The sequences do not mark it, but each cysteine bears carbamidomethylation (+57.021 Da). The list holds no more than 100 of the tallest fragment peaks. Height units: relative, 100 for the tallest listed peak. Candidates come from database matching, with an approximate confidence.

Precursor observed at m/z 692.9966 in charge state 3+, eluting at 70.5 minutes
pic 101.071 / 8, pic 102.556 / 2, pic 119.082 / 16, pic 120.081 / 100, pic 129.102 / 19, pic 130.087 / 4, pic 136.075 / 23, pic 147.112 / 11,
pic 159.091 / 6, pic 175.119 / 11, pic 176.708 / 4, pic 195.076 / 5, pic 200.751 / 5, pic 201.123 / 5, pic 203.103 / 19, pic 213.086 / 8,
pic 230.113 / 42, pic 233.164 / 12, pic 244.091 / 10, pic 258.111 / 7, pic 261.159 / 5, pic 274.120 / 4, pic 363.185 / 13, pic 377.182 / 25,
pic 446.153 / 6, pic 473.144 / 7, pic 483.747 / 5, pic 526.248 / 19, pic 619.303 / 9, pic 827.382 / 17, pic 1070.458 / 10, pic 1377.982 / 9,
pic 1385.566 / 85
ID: TQFIEQFINESDVYSEK - 99%
Formula: C93H137N21O33 | Share of listed intensity explained: 64% | From protein: Arginine deiminase (arcA, A0AA87TEY8) | Location: 83-99 | Observed mass: 2075.968 Da
Peak identities: {"imm(F)": 120.081, "b2": 230.113, "b3": 377.182, "imm(Y)": 136.075, "y1-H2O": 129.102, "y4": 526.248, "y7": 827.382, "y3": 363.185, "internal-FI-CO": 233.164, "y1": 147.112, "y9": 1070.458, "internal-NE": 244.091, "b5": 619.303, "imm(Q)": 101.071, "b2-NH3": 213.086, "internal-NESD": 446.153, "internal-FI": 261.159, "y1-NH3": 130.087}

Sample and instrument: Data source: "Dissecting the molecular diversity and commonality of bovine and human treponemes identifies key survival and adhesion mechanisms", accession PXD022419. Experimental condition: material: cell pellet. The digestion used trypsin. Mass spectrometer: Q Exactive.